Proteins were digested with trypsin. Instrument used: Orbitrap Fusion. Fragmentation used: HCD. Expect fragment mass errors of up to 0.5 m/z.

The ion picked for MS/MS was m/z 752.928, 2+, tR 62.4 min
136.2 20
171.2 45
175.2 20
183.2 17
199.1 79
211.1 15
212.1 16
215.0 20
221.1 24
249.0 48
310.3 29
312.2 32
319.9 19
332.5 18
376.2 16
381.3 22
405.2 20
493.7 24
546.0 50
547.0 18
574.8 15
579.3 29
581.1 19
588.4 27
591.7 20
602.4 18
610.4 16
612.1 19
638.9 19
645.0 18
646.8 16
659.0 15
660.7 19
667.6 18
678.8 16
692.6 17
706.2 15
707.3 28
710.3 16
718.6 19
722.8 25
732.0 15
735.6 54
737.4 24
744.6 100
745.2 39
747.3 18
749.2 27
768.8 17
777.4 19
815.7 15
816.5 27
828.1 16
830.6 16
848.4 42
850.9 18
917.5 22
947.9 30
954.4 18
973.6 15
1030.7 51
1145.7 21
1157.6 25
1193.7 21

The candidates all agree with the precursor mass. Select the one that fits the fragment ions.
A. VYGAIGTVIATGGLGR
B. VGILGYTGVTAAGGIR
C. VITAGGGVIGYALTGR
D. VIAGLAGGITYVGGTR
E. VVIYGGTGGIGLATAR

(E)

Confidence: high, 99%
Identified fragments: [(136.2, "Imm-Y"), (171.2, "a(2)"), (175.2, "y(1)"), (199.1, "b(2)"), (312.2, "b(3)"), (588.4, "y(6)"), (747.3, "b(8)"), (917.5, "b(10)"), (973.6, "y(11)"), (1030.7, "y(12)"), (1193.7, "y(13)")]